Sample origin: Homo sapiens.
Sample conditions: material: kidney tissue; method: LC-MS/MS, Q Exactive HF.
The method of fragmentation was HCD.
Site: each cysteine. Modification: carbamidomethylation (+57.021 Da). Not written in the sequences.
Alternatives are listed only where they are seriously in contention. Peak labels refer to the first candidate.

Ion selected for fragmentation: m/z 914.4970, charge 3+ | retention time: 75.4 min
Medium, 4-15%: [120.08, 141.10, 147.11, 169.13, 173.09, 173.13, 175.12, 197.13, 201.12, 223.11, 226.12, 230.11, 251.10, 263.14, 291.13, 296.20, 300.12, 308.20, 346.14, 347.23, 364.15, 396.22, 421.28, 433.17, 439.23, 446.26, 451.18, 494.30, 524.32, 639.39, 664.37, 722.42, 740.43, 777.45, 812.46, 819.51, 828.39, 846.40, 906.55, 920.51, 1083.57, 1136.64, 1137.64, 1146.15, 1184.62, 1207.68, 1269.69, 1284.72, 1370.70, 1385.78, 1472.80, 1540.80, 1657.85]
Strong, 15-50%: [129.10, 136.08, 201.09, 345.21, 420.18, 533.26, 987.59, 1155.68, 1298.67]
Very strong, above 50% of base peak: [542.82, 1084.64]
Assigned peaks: 120.08 [immonium F]; 129.10 [y1-H2O]; 136.08 [immonium Y]; 147.11 [y1]; 169.13 [int PV-CO]; 173.09 [a2]; 197.13 [int PV]; 201.09 [b2]; 223.11 [int YS-CO]; 226.12 [int PQ]; 251.10 [int YS]; 296.20 [int PVV]; 308.20 [int PPI]; 345.21 [y3]; 346.14 [b3-H2O]; 364.15 [b3]; 396.22 [int PQGL]; 421.28 [int PPII]; 433.17 [b4-H2O]; 446.26 [y4]; 451.18 [b4]; 494.30 [y9(2+)]; 524.32 [int PQGLK]; 542.82 [y10(2+)]; 639.39 [int PPIIFA]; 664.37 [y6]; 777.45 [y7]; 828.39 [b8-H2O]; 846.40 [b8]; 987.59 [y9]; 1084.64 [y10]; 1146.15 [y22(2+)]; 1155.68 [y11]; 1269.69 [b12]; 1284.72 [y12]; 1385.78 [y13]; 1472.80 [y14]; 1657.85 [b16]
Assignment: EAYSPQGLKPVVSTEAPPIIFATPTK - 0.99
Modified residues: none
Molecular formula: C127H201N29O38
Theoretical neutral mass: 2740.4687 Da
Mass error: +0.2 ppm
Intensity explained: 70%
Backbone bonds with an ion: 15 of 25
Protein's organism: Homo sapiens